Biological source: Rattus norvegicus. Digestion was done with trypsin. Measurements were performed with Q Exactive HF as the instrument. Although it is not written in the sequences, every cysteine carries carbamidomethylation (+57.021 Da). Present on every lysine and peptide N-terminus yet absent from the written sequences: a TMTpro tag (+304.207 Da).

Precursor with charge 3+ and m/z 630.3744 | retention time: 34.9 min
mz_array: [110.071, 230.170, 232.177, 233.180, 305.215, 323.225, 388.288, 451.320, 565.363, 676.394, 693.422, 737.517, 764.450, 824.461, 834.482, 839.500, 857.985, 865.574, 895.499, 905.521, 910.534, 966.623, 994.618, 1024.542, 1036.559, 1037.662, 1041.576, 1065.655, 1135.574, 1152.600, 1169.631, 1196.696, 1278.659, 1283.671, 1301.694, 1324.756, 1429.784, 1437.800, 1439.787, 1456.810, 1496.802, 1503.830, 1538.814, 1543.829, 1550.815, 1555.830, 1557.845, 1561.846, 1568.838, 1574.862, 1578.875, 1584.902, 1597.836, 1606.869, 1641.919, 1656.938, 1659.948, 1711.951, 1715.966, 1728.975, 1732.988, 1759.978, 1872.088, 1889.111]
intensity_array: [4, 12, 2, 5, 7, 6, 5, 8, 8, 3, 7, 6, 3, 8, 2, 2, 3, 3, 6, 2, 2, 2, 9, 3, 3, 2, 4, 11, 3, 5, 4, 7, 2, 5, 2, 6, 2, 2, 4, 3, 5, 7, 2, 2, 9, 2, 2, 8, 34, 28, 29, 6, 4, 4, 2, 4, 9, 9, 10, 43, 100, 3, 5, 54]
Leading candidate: KQEAMQNK 0.99
Formula: C63[13C]21H144N16[15N]6O23S
Theoretical neutral mass: 1888.1022 Da
Error: -0.4 ppm
Share of listed intensity explained: 28%
Cleavages seen: 7 of 7
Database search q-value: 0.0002
Residues the ladder does not order: none
Fragment ions: {"p": 1889.111, "b4": 1065.655, "b3": 994.618, "y1": 451.320, "y2": 565.363, "y4": 824.461, "intact tag": 305.215, "b5": 1196.696, "y3": 693.422, "b6": 1324.756, "y5": 895.499, "b1": 737.517, "y7": 1152.600, "y6": 1024.542, "b2": 865.574, "y3-NH3": 676.394, "y7-NH3": 1135.574, "a3": 966.623, "a4": 1037.662}